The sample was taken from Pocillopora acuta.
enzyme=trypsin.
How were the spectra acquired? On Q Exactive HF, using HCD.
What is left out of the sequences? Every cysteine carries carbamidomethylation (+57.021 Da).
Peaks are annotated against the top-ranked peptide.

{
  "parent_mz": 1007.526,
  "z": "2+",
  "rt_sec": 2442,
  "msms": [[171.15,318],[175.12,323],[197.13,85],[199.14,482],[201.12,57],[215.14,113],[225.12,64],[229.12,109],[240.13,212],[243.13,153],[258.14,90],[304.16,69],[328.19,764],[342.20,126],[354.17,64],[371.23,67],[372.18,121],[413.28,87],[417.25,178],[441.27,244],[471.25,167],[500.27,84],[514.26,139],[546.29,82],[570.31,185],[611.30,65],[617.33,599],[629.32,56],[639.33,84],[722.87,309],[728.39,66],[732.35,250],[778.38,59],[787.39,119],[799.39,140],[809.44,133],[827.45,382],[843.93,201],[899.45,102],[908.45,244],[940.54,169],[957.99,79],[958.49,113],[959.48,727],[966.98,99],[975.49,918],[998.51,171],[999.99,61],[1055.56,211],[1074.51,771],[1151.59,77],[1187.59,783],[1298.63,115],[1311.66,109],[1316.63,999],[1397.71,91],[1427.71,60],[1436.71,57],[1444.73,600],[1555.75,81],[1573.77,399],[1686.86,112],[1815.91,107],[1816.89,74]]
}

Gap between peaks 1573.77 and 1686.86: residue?
The spacing of 113.09 matches leucine or isoleucine (L/I), whose residue mass is 113.08.

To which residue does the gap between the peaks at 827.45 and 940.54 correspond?
Here the gap is 113.09, a match for leucine or isoleucine (L/I) with its residue mass of 113.08.

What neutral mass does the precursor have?
Computed: 2013.037 Da. Method: (m/z − 1.00728) × 2.

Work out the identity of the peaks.
175.12: y1 +R
304.16: y2 +E
417.25: y3 +L
546.29: y4 +E
617.33: y5 +A
732.35: y6 +D
959.48: y8 +NL
1074.51: y9 +D
1187.59: y10 +I
1316.63: y11 +E
1444.73: y12 +K
722.87: y12^2
1573.77: y13 +E
787.39: y13^2
1686.86: y14 +L
843.93: y14^2
1815.91: y15 +E
908.45: y15^2
957.99: y16^2 +V
199.14: b2 +VV
328.19: b3 +E
441.27: b4 +L
570.31: b5 +E
827.45: b7 +KE
940.54: b8 +I
1055.56: b9 +D
1397.71: b12 +NLD
1298.63: y11-18
1427.71: y12-17
1555.75: y13-18
778.38: y13-18^2
899.45: y15-18^2
809.44: b7-18
1151.59: b10-18
171.15: a2
413.28: a4
998.51: parent-18^2
201.12: VE-28 internal
215.14: EL-28 internal
225.12: EL-18 internal
229.12: VE internal
240.13: EK-18 internal
243.13: EL internal
258.14: EK internal
342.20: VEL internal
354.17: ELE-18 internal
371.23: LEK internal
372.18: ELE internal
471.25: VELE internal
500.27: ELEK internal
958.49: y16^2+i

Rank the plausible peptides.
VVELEKEIDNLDAELER, 0.90

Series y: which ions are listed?
y1, y2, y3, y4, y5, y6, y8, y9, y10, y11, y12, y13, y14, y15 and y16.

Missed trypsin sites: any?
n = 1; after K6.